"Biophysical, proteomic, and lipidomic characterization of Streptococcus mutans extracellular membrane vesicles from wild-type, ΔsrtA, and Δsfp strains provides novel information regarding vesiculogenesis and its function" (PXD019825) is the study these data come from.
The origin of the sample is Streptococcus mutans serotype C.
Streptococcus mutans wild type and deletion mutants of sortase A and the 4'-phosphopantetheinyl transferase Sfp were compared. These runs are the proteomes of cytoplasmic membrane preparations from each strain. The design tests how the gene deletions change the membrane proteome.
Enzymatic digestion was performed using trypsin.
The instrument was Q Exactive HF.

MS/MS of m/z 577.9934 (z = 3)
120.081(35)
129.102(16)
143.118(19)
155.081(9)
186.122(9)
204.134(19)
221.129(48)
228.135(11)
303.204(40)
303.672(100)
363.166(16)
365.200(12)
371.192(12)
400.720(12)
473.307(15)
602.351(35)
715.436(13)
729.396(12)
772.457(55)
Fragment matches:
mz,ion
120.081,immonium F
129.102,y1-H2O
186.122,y2-H2O
204.134,y2
221.129,a2
228.135,int. NL
303.204,y3
363.166,b3
371.192,int. AGIE
473.307,y5
602.351,y6
715.436,y7
729.396,b7-H2O
772.457,y8
Peptide: TFNLVATAAAGIEAVVGK, probability 0.90
Modified residues: none
Chemical formula: C78H130N20O24
Calculated mass: 1730.9567 Da
Error: +1.0 ppm
Share of listed intensity explained: 69%
Bonds covered: 7 of 17
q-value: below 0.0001
Taxon: Streptococcus mutans
Measured neutral mass: 1730.958 Da